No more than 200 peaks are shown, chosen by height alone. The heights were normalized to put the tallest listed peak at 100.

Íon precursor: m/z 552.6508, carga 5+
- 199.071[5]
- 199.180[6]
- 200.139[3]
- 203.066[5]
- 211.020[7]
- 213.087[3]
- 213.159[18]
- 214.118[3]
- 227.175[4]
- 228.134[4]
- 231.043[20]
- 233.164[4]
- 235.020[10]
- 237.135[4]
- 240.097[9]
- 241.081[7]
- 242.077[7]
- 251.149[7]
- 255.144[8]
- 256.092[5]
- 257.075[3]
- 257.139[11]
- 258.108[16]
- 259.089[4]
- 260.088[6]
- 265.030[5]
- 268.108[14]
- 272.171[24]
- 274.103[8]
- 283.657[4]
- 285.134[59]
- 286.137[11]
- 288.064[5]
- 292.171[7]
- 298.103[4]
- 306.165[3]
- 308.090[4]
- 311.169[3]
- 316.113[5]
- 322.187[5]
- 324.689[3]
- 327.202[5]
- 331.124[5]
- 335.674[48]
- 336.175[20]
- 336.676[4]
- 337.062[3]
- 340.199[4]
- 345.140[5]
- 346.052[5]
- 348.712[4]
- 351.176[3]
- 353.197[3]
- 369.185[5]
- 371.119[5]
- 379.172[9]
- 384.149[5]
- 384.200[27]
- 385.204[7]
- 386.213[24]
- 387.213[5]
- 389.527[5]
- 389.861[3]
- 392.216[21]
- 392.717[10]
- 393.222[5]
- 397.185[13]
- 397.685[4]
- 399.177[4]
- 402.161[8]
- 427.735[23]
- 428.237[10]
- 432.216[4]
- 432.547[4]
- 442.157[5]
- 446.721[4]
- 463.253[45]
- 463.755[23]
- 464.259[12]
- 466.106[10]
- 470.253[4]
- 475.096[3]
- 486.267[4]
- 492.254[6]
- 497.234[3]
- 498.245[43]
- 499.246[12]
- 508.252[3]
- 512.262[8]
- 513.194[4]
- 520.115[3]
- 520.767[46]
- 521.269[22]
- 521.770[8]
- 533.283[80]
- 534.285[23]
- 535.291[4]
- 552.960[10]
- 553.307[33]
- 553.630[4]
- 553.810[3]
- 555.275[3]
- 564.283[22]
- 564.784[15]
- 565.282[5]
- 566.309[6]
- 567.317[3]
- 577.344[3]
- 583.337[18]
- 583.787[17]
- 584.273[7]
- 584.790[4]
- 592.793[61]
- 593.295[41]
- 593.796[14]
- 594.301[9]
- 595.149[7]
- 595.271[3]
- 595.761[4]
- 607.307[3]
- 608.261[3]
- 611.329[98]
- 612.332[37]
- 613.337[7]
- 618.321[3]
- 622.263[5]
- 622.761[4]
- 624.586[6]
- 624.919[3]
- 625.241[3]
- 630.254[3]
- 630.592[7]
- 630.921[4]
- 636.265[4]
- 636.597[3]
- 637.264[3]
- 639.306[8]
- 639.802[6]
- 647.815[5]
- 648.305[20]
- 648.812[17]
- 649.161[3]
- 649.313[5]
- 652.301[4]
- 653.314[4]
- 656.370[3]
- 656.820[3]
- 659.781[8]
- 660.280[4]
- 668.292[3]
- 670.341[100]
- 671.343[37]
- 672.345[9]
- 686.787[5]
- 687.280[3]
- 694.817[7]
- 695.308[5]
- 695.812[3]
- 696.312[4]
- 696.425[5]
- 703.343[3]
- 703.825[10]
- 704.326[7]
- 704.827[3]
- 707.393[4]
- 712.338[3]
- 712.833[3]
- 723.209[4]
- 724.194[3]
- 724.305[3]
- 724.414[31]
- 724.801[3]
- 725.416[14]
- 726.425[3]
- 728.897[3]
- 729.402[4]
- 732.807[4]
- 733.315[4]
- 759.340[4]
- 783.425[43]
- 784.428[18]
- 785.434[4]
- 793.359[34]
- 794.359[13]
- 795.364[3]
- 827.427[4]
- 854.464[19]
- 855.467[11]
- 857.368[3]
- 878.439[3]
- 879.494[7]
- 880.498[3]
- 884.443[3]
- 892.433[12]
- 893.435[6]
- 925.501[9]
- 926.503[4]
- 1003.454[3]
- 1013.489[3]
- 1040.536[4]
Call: FHVNLLC[+305.0682]GEEQGSDAALHFNPR (prob. 75%)
Precursor neutral mass: 2758.218 Da
Identified fragments: 199.18 internal LL-CO, 200.14 internal NL-CO, 203.07 internal SD, 214.12 internal VN, 227.18 internal LL, 228.13 internal NL, 237.14 internal HV, 240.10 internal EQ-H2O, 242.08 internal GSD-H2O, 251.15 internal LH, 255.14 y2-NH3, 256.09 internal SDA-H2O, 257.14 a2, 258.11 internal EQ, 260.09 internal GSD, 272.17 y2, 274.10 internal SDA, 285.13 b2, 286.14 b2 iso1, 298.10 internal GEE-H2O, 306.17 b5 2+, 316.11 internal GEE, 322.19 internal ALH, 327.20 internal VNL, 331.12 internal GSDA, 335.67 y5 2+, 336.18 y5 2+ iso1, 336.68 y5 2+ iso2, 345.14 internal SDAA, 351.18 internal HVN, 369.19 y3-NH3, 384.20 b3, 385.20 b3 iso1, 386.21 y3, 387.21 y3 iso1, 392.22 y6 2+, 392.72 y6 2+ iso1, 393.22 internal AALH, 399.18 internal HFN, 402.16 internal EQGS, 427.74 y7 2+, 428.24 y7 2+ iso1, 463.25 y8 2+, 463.76 y8 2+ iso1, 464.26 internal HVNL, 466.11 internal C[+305.0682]G, 470.25 a4, 498.25 b4, 499.25 b4 iso1, 512.26 internal LHFN, 520.77 y9 2+, 521.27 y9 2+ iso1, 521.77 y9 2+ iso2, 533.28 y4, 534.29 y4 iso1, 535.29 y4 iso2, 555.28 y10-H2O 2+, 564.28 y10 2+, 564.78 y10 2+ iso1, 565.28 y10 2+ iso2, 583.34 a5, 583.79 y11-H2O 2+, 592.79 y11 2+, 593.30 y11 2+ iso1, 593.80 y11 2+ iso2, 594.30 y11 2+ iso3, 595.15 internal C[+305.0682]GE, 611.33 b5, 612.33 b5 iso1, 613.34 b5 iso2, 647.82 y12-H2O 2+, 648.31 y12-NH3 2+, 648.81 y12-NH3 2+ iso1, 649.31 y12-NH3 2+ iso2, 653.31 y5-NH3, 656.82 y12 2+, 659.78 b9 2+, 660.28 b9 2+ iso1, 670.34 y5, 671.34 y5 iso1, 672.35 y5 iso2, 707.39 b6-NH3, 712.34 y13-H2O 2+, 712.83 y13-H2O 2+ iso1, 724.19 internal C[+305.0682]GEE, 724.31 b10 2+, 724.41 b6, 724.80 b10 2+ iso1, 725.42 b6 iso1, 726.43 b6 iso2, 783.43 y6, 784.43 y6 iso1, 785.43 y6 iso2, 854.46 y7, 855.47 y7 iso1, 925.50 y8, 926.50 y8 iso1

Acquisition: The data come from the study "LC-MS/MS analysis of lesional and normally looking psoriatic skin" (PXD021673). Taxonomy: Homo sapiens. Experimental condition: material: healthy skin; clinical group: healthy volunteer. Protease used: trypsin. Spectra were acquired by HCD fragmentation; the instrument was Q Exactive.